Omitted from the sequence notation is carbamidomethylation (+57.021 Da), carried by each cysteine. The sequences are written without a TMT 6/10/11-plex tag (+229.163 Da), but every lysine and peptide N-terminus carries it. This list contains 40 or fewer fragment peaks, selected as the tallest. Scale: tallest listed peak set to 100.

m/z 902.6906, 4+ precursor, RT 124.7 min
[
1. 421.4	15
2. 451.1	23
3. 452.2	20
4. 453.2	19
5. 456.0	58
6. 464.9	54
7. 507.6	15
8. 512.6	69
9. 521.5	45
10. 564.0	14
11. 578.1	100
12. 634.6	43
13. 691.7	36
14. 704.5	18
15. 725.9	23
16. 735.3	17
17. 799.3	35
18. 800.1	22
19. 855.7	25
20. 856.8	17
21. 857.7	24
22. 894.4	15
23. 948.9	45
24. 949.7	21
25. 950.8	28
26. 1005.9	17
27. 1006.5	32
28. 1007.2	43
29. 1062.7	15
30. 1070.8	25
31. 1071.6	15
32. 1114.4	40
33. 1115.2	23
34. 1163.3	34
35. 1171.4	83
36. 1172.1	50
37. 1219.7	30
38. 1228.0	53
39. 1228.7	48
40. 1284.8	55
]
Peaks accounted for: 421.4 (b5(2+)), 464.9 (b6(2+)), 521.5 (b7(2+)), 578.1 (b8(2+)), 634.6 (b9(2+)), 691.7 (b10(2+)), 704.5 (b4), 735.3 (b11(2+)), 799.3 (b12(2+) or y11(2+)), 855.7 (y12(2+)), 894.4 (y21(3+)), 948.9 (y14(2+)), 1005.9 (y15(2+)), 1070.8 (y16(2+)), 1114.4 (y17(2+)), 1171.4 (y18(2+)), 1228.0 (y19(2+))
First choice: CNISHSIILNSEDGEIFNNEEHEYASK
Certainty: 0.90
Formula: C149[13C]8H241N39[15N]2O54S | Calculated monoisotopic mass: 3606.7302 Da | Precursor error: +0.8 ppm | Explained intensity: 49% | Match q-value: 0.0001 | Observed mass: 3606.733 Da | Residues the ladder does not order: C1-S4, G14-E15, I16-K27

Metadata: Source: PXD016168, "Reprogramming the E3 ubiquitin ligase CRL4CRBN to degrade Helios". Species of origin: Homo sapiens. Sample details: run type: fraction series; strain: Jurkat; material: cells; health: T-cell acute lymphoblastic leukemia cell line; time: 4 hours; tmt channels: vehicle (DMSO) x3, ALV1 1 µM, ALV2 1 µM; fraction: 17. Protein cleavage by trypsin. Recorded with CID fragmentation (instrument: Orbitrap Fusion Lumos). MS2 resolution: low (0.5 m/z tolerance).